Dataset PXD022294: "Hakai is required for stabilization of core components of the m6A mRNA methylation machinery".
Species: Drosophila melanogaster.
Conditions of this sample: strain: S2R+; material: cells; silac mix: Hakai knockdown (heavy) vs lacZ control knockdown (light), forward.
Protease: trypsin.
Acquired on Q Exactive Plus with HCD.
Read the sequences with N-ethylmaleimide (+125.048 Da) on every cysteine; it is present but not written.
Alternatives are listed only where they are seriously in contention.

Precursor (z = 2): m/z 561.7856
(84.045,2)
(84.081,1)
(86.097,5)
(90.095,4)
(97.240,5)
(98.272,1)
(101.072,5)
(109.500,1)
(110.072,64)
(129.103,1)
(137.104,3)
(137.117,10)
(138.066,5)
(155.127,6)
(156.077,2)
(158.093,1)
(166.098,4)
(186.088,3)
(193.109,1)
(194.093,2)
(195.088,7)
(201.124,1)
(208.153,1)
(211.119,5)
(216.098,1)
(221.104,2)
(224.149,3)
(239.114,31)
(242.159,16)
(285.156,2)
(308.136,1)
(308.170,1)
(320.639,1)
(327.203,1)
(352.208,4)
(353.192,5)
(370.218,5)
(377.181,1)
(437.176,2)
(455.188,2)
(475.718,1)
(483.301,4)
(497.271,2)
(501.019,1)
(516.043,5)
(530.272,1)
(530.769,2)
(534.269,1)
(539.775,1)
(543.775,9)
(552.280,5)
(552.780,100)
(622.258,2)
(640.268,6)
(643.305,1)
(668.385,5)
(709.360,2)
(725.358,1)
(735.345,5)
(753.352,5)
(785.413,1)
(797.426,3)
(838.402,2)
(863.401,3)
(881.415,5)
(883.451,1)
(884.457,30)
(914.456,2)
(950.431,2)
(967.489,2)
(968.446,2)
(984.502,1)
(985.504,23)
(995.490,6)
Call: HTSEGQLQSK(+8.01) (secure)
Modified residues: a heavy SILAC label on K10 | Elemental formula: C39[13C]6H75N13[15N]2O18 | Mass error: +0.9 ppm | Intensity explained: 81% | Bond coverage: 8 of 9 | Source protein: Drebrin-like protein (Abp1, Q9VU84) | Position in protein: 286-295 | Species: Drosophila melanogaster
Identified fragments: p-H2O(2+) (552.780); imm. H (110.072); b_2 (239.114); y_8 (884.457); y_9 (985.504); y_2 (242.159); y_1-H2O (137.117); y_1 (155.127); b_6 (640.268); y_3 (370.218); imm. Q (101.072); b_7 (753.352); imm. L/I (86.097); b_8 (881.415); y_6 (668.385); y_3-NH3 (353.192); a_2 (211.119); b_7-H2O (735.345); y_4 (483.301); y_3-H2O (352.208); y_2-H2O (224.149); b_8-H2O (863.401); y_7 (797.426); GQ internal (186.088); b_4 (455.188); b_2-H2O (221.104); b_6-H2O (622.258); b_9 (968.446); imm. E-H2O (84.045); y_9-H2O (967.489); b_4-H2O (437.176); b_9-H2O (950.431); b_7(2+) (377.181); a_7 (725.358); GQ-CO internal (158.093); QS internal (216.098); b_6(2+) (320.639); b_9-H2O(2+) (475.718); b_3-H2O (308.136)